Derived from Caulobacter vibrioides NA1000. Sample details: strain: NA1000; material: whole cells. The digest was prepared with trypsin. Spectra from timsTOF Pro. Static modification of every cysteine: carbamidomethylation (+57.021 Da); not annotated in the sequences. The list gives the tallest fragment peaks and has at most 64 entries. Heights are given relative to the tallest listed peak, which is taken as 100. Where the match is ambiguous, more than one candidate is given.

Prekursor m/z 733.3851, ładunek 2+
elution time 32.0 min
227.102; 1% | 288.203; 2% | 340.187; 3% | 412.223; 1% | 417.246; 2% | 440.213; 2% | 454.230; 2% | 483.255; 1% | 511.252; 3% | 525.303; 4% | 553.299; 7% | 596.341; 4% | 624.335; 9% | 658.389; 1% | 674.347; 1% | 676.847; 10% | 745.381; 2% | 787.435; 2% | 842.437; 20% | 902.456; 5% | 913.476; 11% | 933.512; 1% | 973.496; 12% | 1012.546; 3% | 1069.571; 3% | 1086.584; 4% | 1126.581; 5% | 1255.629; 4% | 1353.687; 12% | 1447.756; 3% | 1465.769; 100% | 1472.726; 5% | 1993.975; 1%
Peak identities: 288.203 y2 | 417.246 y3 | 674.347 y6 | 745.381 y7 | 842.437 y8 | 913.476 y9 | 1012.546 y10 | 1069.571 y11 | 1126.581 y12 | 1255.629 y13 | 676.847 y14^2+ | 340.187 b3 | 454.230 b5 | 553.299 b6 | 624.335 b7 | 525.303 a6 | 596.341 a7 | 1465.769 prec | 440.213 int. PEGGV | 511.252 int. PEGGVA
Best match: LPEGGVAPAAADELR
Match confidence: 99%
PTMs: none
Protein match: Signal peptide peptidase A (sppA, A0A0H3C8B4)
Protein positions: 95-109
Organism: Caulobacter vibrioides
Observed mass: 1464.756 Da
Order not shown by the fragments: A10-D12, L14-R15